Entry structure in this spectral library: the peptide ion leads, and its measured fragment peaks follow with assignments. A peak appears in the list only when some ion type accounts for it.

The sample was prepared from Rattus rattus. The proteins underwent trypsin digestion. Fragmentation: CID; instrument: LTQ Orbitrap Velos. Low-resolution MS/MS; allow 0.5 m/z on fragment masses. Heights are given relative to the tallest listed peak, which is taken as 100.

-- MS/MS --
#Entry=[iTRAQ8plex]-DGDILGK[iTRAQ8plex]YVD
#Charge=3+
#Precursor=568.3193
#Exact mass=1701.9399
m/e	Relative intensity	Annotation
233.10	5	y2
378.23	2	y3-H2O
396.21	5	y3
409.88	11	b5++
420.32	5	b1
438.30	5	b6++
499.94	9	y6++
592.32	5	b3
593.28	1	b3 isotope
654.45	92	b7++
705.40	24	b4
706.43	5	b4 isotope
736.10	100	b8++
785.67	2	b9++
818.54	7	b5
819.59	2	b5 isotope
875.51	2	b6
885.54	7	y5
886.51	3	y5 isotope
How sure: 99%

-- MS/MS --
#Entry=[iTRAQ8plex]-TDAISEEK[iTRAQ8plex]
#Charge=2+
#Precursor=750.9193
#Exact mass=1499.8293
m/e	Relative intensity	Annotation
406.35	14	b1
451.36	67	y1
452.40	13	y1 isotope
503.36	15	b2-H2O
521.28	100	b2
522.26	45	b2 isotope
564.42	21	a3
580.39	14	y2
592.34	25	b3
691.44	9	y3-H2O
705.47	50	b4
706.57	25	b4 isotope
792.51	12	b5
796.48	51	y4
797.54	10	y4 isotope
909.64	24	y5
921.52	20	b6
980.69	77	y6
981.59	27	y6 isotope
1050.62	26	b7
1095.69	14	y7
How sure: 99%

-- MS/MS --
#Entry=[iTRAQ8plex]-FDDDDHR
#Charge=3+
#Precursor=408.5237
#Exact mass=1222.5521
m/e	Relative intensity	Annotation
156.79	27	y2++
158.15	6	y1-NH3
175.22	20	y1
271.87	64	y4++
312.28	100	y2
329.42	91	y5++
424.39	13	a1
427.30	23	y3
452.36	60	b1
453.34	12	b1 isotope
525.31	10	b6++
542.19	30	y4
543.19	7	y4 isotope
567.26	58	b2
568.25	16	b2 isotope
657.12	25	y5
658.12	7	y5 isotope
682.19	16	b3
772.07	22	y6
773.02	7	y6 isotope
797.17	8	b4
How sure: 99%

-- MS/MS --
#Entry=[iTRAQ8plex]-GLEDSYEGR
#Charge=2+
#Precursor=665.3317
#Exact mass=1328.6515
m/e	Relative intensity	Annotation
232.10	15	y2
362.26	18	b1
428.31	5	y7++
447.37	18	a2
475.36	17	b2
576.53	4	a3
593.34	5	y5-H2O
604.46	24	b3
611.28	100	y5
612.26	35	y5 isotope
719.41	70	b4
720.44	15	b4 isotope
726.36	24	y6
727.42	6	y6 isotope
788.43	5	b5-H2O
855.46	17	y7
856.60	6	y7 isotope
968.63	13	y8
969.57	10	b6
1098.66	32	b7
1099.56	7	b7 isotope
1155.63	5	b8
How sure: 99%

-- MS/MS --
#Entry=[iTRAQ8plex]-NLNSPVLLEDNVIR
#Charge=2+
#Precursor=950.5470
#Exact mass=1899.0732
m/e	Relative intensity	Annotation
419.34	52	b1
484.35	9	y4-NH3
501.36	93	y4
502.35	14	y4 isotope
504.39	14	a2
532.34	27	b2
616.42	29	y5
629.41	8	b3-NH3
646.48	45	b3
647.43	8	b3 isotope
705.59	11	a4
715.52	16	b4-H2O
733.51	41	b4
734.55	7	b4 isotope
745.50	21	y6
858.57	38	y7
859.58	11	y7 isotope
912.72	10	b6-NH3
971.65	29	y8
972.79	14	y8 isotope
1042.74	25	b7
1043.85	13	b7 isotope
1155.83	15	b8
1156.76	10	b8 isotope
1167.75	100	y10
1168.75	44	y10 isotope
1236.78	7	y11-H2O
1254.74	55	y11
1255.76	26	y11 isotope
1284.85	21	b9
1285.98	10	b9 isotope
1351.73	13	y12-NH3
1368.73	55	y12
1369.74	36	y12 isotope
1382.75	11	b10-NH3
1399.80	42	b10
1400.78	26	b10 isotope
1481.85	47	y13
1482.86	27	y13 isotope
1612.92	8	b12
1725.97	11	b13
1727.09	8	b13 isotope
How sure: 90%

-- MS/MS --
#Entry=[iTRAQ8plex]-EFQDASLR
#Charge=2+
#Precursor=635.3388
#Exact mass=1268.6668
m/e	Relative intensity	Annotation
271.21	3	y2-NH3
375.33	3	y3
428.29	5	y4-H2O
434.30	36	b1
435.33	3	b1 isotope
446.34	100	y4
447.31	17	y4 isotope
553.43	6	a2
561.29	10	y5
562.32	4	y5 isotope
581.41	13	b2
582.39	3	b2 isotope
671.36	2	y6-H2O
672.43	3	y6-NH3
689.45	12	y6
690.40	3	y6 isotope
709.44	12	b3
806.49	3	b4-H2O
824.49	83	b4
825.47	25	b4 isotope
836.49	52	y7
837.52	18	y7 isotope
895.54	8	b5
896.51	3	b5 isotope
964.51	7	b6-H2O
965.54	69	b6-NH3
966.52	30	b6-NH3 isotope
982.55	7	b6
983.56	3	b6 isotope
1077.62	4	b7-H2O
1095.70	4	b7
How sure: 99%